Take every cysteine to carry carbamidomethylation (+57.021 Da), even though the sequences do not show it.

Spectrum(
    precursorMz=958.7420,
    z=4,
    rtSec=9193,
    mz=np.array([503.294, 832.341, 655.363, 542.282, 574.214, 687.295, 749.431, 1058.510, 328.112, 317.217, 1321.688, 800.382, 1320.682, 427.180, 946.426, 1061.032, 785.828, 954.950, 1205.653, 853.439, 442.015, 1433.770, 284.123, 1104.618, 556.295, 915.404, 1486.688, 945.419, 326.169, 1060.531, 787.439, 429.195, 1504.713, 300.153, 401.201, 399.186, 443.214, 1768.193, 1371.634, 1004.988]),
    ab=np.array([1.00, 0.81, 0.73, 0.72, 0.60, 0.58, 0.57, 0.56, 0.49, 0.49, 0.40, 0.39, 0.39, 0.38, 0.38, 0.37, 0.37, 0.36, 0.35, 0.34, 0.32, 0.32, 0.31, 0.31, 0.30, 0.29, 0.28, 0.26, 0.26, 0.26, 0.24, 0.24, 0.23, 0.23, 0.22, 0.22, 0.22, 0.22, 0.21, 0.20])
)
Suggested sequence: LIAEEVPGEFTQGDLLPDDVM(ox)ILDTGAQVFVWIGK
Conf.: 0.90
Runners-up: nothing close
PTMs: oxidation on M21
Theoretical neutral mass: 3830.9328 Da
Intensity explained: 57%
Backbone bonds with an ion: 11 of 34
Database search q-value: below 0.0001
From protein: Scinderin like a (scinla, A0A671V536)
Order not shown by the fragments: L1-E5, P7-D14, P17-I22, G26-V29, F30-V31, I33-K35
Ion assignments:
* 503.294 = y4
* 655.363 = b6
* 574.214 = internal PDDVM(ox)
* 687.295 = internal PDDVM(ox)I
* 749.431 = y6
* 328.112 = internal PDD
* 317.217 = y3
* 1321.688 = y12 13C
* 1320.682 = y12
* 427.180 = internal PDDV
* 1061.032 = y19++ 13C
* 1205.653 = y11
* 1433.770 = y13
* 284.123 = internal PGE
* 1104.618 = y10
* 556.295 = b5
* 1486.688 = b14
* 326.169 = internal EVP
* 1060.531 = y19++
* 429.195 = internal AEEV
* 443.214 = internal IAEE

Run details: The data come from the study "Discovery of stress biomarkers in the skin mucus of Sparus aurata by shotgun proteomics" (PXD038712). Taxonomy: Sparus aurata. Experimental condition: material: skin mucus; treatment: hypoxia. Proteolytic enzyme: trypsin. The experiment used Q Exactive as its mass spectrometer.